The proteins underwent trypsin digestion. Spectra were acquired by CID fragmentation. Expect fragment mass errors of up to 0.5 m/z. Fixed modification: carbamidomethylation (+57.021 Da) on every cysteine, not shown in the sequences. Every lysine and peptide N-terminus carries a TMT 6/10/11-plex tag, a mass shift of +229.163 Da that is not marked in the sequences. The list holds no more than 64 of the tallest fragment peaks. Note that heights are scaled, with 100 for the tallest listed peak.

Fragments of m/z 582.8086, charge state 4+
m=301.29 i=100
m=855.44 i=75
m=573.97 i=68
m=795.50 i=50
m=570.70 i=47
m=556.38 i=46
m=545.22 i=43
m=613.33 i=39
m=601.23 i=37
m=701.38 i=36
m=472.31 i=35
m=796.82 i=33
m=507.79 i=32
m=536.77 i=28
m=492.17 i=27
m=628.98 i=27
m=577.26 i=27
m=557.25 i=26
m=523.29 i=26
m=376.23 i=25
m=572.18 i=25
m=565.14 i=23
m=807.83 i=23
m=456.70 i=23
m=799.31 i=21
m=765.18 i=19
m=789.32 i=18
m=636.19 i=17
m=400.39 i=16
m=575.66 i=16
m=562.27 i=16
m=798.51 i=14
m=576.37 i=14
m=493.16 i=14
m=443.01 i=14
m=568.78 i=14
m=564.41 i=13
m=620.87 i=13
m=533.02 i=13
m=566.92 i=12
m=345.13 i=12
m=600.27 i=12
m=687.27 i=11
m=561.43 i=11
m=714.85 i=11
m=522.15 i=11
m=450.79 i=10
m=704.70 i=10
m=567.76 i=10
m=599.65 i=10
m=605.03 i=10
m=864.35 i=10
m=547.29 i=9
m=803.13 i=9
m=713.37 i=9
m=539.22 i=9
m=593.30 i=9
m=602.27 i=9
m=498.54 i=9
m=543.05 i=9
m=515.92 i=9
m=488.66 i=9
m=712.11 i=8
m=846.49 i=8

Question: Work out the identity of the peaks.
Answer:
- 376.23: y1 +K
- 601.23: y3 +PQ
- 301.29: y3²⁺
- 536.77: y7²⁺
- 593.30: y8²⁺ +L
- 714.85: y10²⁺ +NE
- 636.19: b3 +YQD
- 799.31: b4 +Y
- 572.18: b7²⁺ +TNE
- 628.98: b8²⁺ +L
- 807.83: b11²⁺ +QET
- 864.35: b12²⁺ +L
- 855.44: b12-H2O²⁺
- 602.27: y3 iso1

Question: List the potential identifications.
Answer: YQDYTNELQETLPQK
P(correct): 99%

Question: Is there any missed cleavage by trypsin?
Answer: Count: 0.

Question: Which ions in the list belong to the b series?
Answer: b3, b4, b7, b8, b11 and b12.

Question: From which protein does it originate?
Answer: Serine/threonine-protein kinase TBK1 (Tbk1, Q9WUN2), residues 647 to 661.